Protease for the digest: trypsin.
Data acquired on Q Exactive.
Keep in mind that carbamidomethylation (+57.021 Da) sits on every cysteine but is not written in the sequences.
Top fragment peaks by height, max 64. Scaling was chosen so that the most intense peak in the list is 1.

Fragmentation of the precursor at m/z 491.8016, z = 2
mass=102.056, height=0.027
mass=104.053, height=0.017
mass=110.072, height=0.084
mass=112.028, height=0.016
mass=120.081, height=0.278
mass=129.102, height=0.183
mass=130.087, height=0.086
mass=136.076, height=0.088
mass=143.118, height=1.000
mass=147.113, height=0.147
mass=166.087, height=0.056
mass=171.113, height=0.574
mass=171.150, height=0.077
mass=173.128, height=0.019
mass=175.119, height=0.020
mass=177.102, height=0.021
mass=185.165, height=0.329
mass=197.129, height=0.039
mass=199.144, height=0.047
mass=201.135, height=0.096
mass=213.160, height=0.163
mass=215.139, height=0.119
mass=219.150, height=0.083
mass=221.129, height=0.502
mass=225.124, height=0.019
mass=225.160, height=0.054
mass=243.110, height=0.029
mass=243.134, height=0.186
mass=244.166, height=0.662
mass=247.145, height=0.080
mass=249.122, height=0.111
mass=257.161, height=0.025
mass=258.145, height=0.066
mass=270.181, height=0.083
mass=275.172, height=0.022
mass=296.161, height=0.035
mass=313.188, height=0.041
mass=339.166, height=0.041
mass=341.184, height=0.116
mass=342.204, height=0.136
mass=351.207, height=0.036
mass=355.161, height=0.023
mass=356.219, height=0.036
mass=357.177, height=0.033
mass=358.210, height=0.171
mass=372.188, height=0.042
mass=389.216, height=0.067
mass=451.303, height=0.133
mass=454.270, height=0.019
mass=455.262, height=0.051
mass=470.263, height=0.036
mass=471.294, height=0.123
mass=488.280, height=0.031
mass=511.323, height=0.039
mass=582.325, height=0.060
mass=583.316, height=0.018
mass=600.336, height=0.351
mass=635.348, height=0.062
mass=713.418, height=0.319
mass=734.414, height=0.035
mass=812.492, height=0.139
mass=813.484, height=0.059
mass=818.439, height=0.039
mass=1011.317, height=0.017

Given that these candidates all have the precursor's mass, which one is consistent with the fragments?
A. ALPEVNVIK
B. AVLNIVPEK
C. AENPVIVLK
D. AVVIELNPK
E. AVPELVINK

Candidate D.

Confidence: 99%
Fragment assignments: 102.056: imm. E; 129.102: y1-18; 130.087: y1-17; 143.118: a2; 147.113: y1; 171.113: b2; 171.150: int(VV-28); 185.165: int(VI-28); 199.144: int(VV); 213.160: int(VI); 215.139: int(IE-28); 225.124: int(IE-18); 243.134: int(IE); 244.166: y2; 270.181: b3; 339.166: int(ELN-18); 341.184: y3-17; 342.204: int(VIE); 356.219: int(IEL); 357.177: int(ELN); 358.210: y3; 454.270: y4-17; 470.263: int(IELN); 471.294: y4; 582.325: y5-18; 583.316: y5-17; 600.336: y5; 713.418: y6; 812.492: y7